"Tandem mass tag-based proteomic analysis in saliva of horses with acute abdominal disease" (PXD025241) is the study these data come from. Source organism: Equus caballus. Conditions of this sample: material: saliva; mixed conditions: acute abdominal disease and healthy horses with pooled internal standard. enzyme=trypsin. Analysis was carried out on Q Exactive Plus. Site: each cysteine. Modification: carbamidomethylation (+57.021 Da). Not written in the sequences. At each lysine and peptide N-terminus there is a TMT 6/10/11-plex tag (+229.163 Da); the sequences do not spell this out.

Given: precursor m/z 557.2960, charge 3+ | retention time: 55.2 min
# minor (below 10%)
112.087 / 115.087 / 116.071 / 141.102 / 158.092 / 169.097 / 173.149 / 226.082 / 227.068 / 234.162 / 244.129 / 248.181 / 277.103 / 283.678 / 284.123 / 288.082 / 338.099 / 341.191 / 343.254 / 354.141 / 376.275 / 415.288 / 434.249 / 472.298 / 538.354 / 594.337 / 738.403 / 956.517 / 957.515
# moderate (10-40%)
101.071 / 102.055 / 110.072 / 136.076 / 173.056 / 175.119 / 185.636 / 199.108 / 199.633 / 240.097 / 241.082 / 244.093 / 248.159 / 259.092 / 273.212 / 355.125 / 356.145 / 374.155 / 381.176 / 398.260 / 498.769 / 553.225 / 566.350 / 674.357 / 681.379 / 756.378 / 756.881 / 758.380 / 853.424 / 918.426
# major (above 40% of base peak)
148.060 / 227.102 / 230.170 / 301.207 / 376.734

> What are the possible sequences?
  LESDEDGKYR [near certain, 98%]

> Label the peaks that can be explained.
y1 (175.12), y4^2+ (376.73), y5^2+ (434.25), y6^2+ (498.77), b1 (343.25), b2 (472.30), b4 (674.36), b6 (918.43), y1-NH3 (158.09), immonium E (102.06), immonium R-NH3 (112.09), immonium Y (136.08), tag ion (230.17)

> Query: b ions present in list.
b1, b2, b4 and b6.

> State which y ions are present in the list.
y1, y4, y5 and y6.

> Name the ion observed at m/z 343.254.
Assignment for m/z 343.254: b1, i.e. the first residue (L), charge 1+.